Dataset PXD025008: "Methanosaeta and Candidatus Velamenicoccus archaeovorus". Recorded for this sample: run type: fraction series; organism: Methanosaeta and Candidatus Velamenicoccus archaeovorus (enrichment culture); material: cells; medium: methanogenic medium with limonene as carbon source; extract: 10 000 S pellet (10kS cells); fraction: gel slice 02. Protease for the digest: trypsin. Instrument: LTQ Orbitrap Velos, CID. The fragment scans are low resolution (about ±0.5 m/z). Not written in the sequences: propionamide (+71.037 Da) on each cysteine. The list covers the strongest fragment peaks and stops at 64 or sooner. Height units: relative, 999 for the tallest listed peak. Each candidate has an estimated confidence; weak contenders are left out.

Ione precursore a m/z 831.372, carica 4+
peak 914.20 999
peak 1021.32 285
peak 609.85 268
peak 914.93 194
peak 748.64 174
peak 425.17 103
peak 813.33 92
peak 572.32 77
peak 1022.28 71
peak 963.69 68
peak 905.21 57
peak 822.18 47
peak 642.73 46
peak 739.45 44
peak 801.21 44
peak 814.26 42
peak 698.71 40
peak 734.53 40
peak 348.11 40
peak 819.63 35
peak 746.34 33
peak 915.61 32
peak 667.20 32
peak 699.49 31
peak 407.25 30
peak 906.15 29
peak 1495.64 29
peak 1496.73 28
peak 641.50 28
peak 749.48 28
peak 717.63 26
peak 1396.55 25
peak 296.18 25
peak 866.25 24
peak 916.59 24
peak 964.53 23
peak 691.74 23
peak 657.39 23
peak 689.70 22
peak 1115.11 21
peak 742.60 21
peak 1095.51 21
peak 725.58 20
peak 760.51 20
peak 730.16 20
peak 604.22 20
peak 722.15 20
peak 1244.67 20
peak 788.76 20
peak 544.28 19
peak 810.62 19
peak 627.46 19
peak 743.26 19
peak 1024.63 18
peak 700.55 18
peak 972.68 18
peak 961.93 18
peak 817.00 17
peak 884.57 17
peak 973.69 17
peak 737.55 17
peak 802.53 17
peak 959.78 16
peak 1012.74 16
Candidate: no peptide assigned